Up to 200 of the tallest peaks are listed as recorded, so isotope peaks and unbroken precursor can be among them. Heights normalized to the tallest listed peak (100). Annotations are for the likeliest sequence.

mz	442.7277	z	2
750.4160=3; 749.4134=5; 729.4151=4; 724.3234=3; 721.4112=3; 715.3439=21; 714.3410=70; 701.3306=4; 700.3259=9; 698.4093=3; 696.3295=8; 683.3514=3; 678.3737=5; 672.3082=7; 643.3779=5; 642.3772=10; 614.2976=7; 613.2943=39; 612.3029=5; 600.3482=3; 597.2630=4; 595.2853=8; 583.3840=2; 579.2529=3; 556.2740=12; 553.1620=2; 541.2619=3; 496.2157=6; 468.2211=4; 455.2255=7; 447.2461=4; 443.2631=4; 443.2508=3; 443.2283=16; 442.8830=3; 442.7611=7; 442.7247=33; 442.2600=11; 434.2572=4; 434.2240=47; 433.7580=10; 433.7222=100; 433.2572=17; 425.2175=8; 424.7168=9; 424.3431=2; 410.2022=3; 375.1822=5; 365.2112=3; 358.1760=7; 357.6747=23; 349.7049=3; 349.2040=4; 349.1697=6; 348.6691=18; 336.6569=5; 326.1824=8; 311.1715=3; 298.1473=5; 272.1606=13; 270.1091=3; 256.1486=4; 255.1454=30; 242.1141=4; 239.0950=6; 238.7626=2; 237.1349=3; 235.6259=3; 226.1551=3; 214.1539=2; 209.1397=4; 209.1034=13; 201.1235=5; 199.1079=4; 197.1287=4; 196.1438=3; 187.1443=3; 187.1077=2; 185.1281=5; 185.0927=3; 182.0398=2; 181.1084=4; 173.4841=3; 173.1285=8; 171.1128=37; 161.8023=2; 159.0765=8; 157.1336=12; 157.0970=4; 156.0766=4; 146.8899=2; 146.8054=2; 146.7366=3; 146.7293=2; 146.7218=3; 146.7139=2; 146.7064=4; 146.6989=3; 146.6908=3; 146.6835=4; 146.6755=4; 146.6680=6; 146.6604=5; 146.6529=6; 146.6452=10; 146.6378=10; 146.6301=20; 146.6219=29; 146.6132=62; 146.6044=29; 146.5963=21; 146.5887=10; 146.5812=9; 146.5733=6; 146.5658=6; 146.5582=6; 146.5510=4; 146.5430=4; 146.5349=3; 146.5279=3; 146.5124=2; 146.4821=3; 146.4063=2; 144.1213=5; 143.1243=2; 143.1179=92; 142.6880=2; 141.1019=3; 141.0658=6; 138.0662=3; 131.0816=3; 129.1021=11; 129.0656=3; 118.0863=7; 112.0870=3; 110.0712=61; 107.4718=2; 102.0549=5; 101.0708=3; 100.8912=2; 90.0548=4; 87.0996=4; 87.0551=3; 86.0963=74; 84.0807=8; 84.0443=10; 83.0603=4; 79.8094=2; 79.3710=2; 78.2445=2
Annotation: 118.0863 -> y1 +V | 255.1454 -> y2 +H | 326.1824 -> y3 +A | 455.2255 -> y4 +E | 556.2740 -> y5 +T | 613.2943 -> y6 +G | 714.3410 -> y7 +T | 357.6747 -> y7++ | 171.1128 -> b2 +GL | 272.1606 -> b3 +T | 237.1349 -> y2-H2O | 595.2853 -> y6-H2O | 298.1473 -> y6-H2O++ | 696.3295 -> y7-H2O | 348.6691 -> y7-H2O++ | 311.1715 -> b4-H2O | 541.2619 -> b6-H2O | 612.3029 -> b7-H2O | 375.1822 -> b8-H2O++ | 143.1179 -> a2 | 433.7222 -> p-H2O++ | 442.7247 -> p++ | 131.0816 -> int(TG-CO) | 141.0658 -> int(TG-H2O) | 159.0765 -> int(TG) | 181.1084 -> int(AH-CO) | 209.1034 -> int(AH) | 84.0443 -> immonium E-H2O | 86.0963 -> immonium L/I | 102.0549 -> immonium E | 110.0712 -> immonium H | 87.0996 -> immonium L/I iso1 | 144.1213 -> a2 iso1 | 256.1486 -> y2 iso1 | 349.1697 -> y7-H2O++ iso1 | 358.1760 -> y7++ iso1 | 434.2240 -> p-H2O++ iso1 | 443.2283 -> p++ iso1 | 614.2976 -> y6 iso1 | 715.3439 -> y7 iso1
Suggested sequence: GLTGTEAHV (99%)
Formula: C37H61N11O14
Calculated mass: 883.4399 Da
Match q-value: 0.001
Protein match: Suppressor of cytokine signaling 6 (SOCS6, O14544)
Taxon: Homo sapiens
Observed mass: 883.441 Da
Order not shown by the fragments: G1-L2

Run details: Biological source: Homo sapiens. Conditions of this sample: run type: fraction series; strain: SK-N-MC expressing HLA-A*02:01; material: cells; health: Ewing sarcoma; treatment: interferon gamma; dose: 100 IU/mL; time: 24 h; extract: HLA class I peptides (bb7.2 immunoprecipitation); fraction: 1. No protease was used to prepare these peptides. Spectra from Orbitrap Fusion, fragmentation method HCD.